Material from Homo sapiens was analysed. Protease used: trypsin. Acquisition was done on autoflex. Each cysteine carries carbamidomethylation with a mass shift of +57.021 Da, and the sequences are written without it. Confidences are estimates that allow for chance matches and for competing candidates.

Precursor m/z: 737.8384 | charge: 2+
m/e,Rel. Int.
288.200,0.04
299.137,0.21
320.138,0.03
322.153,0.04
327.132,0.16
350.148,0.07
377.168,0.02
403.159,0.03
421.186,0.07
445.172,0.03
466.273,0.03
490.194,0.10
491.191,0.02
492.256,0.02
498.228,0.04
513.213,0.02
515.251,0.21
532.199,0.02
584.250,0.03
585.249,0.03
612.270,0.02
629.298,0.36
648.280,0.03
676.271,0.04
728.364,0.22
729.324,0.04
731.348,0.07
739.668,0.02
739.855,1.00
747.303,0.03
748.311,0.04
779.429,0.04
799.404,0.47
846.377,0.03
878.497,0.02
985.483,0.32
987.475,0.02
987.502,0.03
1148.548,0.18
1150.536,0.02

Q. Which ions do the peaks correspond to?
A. 515.251 -> y4, 629.298 -> y5, 728.364 -> y6, 799.404 -> y7, 985.483 -> y8, 1148.548 -> y9, 327.132 -> b2, 490.194 -> b3, 676.271 -> b4, 747.303 -> b5, 846.377 -> b6, 498.228 -> y4-NH3, 612.270 -> y5-NH3, 299.137 -> a2, 648.280 -> a4, 729.324 -> p-NH3^2, 322.153 -> internal YW-CO, 350.148 -> internal YW, 421.186 -> internal YWA, 513.213 -> internal YYW, 584.250 -> internal YYWA

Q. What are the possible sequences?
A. YYYWAVNPQDR
Confidence: 99%
Alternatives: n/a

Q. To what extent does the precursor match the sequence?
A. We calculate m/z 737.8411, so the error is -3.7 ppm.